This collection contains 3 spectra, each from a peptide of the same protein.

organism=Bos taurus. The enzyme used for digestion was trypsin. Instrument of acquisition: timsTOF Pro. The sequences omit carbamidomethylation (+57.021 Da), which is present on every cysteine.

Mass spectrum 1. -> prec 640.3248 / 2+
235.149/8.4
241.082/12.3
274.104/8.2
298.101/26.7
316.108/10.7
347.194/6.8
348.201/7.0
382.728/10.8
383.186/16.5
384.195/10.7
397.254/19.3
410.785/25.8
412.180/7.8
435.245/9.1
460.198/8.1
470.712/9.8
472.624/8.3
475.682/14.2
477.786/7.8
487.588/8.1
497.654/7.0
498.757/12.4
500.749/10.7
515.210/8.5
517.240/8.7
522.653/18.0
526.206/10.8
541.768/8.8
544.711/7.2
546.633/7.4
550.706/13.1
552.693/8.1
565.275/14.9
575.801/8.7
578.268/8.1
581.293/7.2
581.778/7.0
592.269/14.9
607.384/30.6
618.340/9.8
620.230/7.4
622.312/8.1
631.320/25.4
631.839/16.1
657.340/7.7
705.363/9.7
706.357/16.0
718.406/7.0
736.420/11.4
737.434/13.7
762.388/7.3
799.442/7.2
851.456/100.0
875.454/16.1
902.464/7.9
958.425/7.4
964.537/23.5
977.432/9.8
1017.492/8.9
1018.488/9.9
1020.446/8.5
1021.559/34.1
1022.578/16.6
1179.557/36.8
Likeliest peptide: EEGIDEPLHIK
Probability: 99%
Close rivals: none in contention
Fragment annotation: b2-H2O = 241.082 | b3-H2O = 298.101 | b3 = 316.108 | internal-PLH = 348.201 | y3 = 397.254 | b5-H2O = 526.206 | y10^2 = 575.801 | y5 = 607.384 | parent-H2O^2 = 631.320 | y6-H2O = 718.406 | y6 = 736.420 | y7 = 851.456 | y8 = 964.537 | b9 = 1020.446 | y9 = 1021.559

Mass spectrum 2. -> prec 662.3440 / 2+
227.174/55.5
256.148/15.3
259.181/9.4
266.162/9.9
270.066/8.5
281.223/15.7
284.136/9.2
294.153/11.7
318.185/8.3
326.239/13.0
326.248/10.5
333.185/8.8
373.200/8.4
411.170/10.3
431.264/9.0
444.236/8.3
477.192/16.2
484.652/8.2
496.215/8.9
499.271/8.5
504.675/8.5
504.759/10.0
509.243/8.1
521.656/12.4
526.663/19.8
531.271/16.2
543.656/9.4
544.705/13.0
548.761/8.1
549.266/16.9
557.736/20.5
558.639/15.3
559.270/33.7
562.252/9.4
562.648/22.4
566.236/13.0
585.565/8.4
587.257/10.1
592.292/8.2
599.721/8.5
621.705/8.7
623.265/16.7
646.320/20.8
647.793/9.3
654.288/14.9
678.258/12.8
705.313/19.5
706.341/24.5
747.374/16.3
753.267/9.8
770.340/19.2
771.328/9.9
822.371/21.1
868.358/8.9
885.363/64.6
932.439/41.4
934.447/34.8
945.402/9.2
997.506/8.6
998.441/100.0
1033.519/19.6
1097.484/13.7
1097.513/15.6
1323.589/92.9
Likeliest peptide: LLVLDFDVDM(+15.99)K
Probability: 99%
Close rivals: none in contention
Fragment annotation: b2 = 227.174 | y2 = 294.153 | b3 = 326.248 | y9^2 = 549.266 | y5-CH4SO = 559.270 | y5 = 623.265 | y6-CH4SO = 706.341 | y6 = 770.340 | y7 = 885.363 | y8-CH4SO = 934.447 | y8 = 998.441 | y9-CH4SO = 1033.519 | y9 = 1097.513

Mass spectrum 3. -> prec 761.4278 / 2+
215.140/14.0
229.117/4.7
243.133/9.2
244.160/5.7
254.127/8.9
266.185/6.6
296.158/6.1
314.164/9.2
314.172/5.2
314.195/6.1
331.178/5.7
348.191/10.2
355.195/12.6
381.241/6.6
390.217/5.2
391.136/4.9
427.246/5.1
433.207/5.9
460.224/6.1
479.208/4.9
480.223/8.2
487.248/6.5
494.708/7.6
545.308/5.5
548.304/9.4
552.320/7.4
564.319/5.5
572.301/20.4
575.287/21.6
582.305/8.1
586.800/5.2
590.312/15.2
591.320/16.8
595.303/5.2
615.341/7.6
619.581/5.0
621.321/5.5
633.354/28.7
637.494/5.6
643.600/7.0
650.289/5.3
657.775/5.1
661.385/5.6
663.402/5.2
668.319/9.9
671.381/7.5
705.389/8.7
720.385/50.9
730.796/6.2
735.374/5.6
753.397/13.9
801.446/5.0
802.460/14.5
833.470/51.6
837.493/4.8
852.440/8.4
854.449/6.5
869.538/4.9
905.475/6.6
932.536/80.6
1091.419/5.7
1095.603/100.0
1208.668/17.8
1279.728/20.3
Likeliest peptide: ELALYVLSFLEPK
Probability: 99%
Close rivals: none in contention
Fragment annotation: a2 = 215.140 | b2 = 243.133 | y2 = 244.160 | b3-H2O = 296.158 | b3 = 314.172 | internal-ALY = 348.191 | y3-H2O = 355.195 | b4 = 427.246 | internal-FLEP = 487.248 | y9^2 = 548.304 | b5-H2O = 572.301 | b5 = 590.312 | y5-H2O = 615.341 | y5 = 633.354 | b6-H2O = 671.381 | y6 = 720.385 | b7 = 802.460 | y7 = 833.470 | y8 = 932.536 | y9 = 1095.603 | y10 = 1208.668 | y11 = 1279.728

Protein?
F-box/WD repeat-containing protein 7 (FBXW7, F1MNN4).

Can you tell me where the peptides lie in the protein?
ELALYVLSFLEPK (286-298), EEGIDEPLHIK (326-336), LLVLDFDVDMK (696-706).

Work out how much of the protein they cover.
35 of the 706 residues, or 5%.